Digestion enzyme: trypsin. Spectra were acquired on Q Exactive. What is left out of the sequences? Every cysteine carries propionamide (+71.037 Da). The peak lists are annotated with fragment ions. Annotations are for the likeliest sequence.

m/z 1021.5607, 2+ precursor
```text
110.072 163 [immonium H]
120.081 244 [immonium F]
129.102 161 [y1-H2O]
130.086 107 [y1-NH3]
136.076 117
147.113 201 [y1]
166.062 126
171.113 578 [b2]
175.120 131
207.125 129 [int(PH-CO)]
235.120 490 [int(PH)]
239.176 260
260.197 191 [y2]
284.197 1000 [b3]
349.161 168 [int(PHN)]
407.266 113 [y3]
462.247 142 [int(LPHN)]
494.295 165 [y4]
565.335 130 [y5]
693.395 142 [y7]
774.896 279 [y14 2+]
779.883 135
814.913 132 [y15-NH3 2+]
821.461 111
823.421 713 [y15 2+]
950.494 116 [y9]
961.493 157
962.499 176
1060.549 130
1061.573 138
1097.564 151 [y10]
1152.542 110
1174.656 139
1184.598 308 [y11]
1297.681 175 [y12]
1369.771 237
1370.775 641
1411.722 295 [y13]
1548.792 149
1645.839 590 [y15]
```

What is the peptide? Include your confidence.
1) VALLPHNLSFEQGAASFLK - 0.99

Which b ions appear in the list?
b2 and b3.